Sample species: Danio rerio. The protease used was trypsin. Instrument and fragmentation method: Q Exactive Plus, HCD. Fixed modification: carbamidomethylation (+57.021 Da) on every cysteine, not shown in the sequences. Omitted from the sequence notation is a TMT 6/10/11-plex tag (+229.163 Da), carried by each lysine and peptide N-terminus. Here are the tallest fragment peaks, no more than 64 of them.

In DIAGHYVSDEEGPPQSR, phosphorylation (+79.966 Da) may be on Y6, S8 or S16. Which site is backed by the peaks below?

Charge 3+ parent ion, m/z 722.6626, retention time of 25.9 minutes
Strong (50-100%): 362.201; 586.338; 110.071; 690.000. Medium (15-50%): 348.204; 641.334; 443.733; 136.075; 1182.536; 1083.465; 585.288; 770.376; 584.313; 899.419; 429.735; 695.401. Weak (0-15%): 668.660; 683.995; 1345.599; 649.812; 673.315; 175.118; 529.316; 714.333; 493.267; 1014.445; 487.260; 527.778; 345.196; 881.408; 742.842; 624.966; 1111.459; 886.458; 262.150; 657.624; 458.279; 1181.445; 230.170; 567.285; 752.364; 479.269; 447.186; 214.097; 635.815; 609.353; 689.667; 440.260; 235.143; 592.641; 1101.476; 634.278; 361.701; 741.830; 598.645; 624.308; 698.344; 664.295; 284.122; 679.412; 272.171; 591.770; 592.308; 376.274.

S8 carries the modification: DIAGHYVS(ph)DEEGPPQSR. For b6^2 at 443.733, b7^2 at 493.267 and b6 at 886.458, S8 gives a match and placement on Y6 gives none. Ion evidence (y5 at 584.313, y6 at 641.334 and y7 at 770.376) fits S8, not S16.

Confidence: 99%
Annotated peaks:
m/z 110.071: immonium H
m/z 136.075: immonium Y
m/z 175.118: y1
m/z 230.170: tag ion
m/z 262.150: y2
m/z 284.122: internal EGP
m/z 345.196: b1
m/z 362.201: b5^2
m/z 443.733: b6^2
m/z 458.279: b2
m/z 487.260: y4
m/z 493.267: b7^2
m/z 527.778: b8-H3PO4^2
m/z 529.316: b3
m/z 567.285: y5-NH3
m/z 584.313: y5
m/z 585.288: b9-H3PO4^2
m/z 586.338: b4
m/z 591.770: y11-H3PO4^2
m/z 624.308: y6-NH3
m/z 634.278: b9^2
m/z 641.334: y6
m/z 649.812: b10-H3PO4^2
m/z 690.000: precursor-H3PO4^3
m/z 714.333: b11-H3PO4^2
m/z 741.830: y13-H3PO4^2
m/z 742.842: b12-H3PO4^2
m/z 752.364: y7-H2O
m/z 770.376: y7
m/z 881.408: y8-H2O
m/z 886.458: b6
m/z 899.419: y8
m/z 1014.445: y9
m/z 1083.465: y10-H3PO4
m/z 1181.445: y10
m/z 1182.536: y11-H3PO4
m/z 1345.599: y12-H3PO4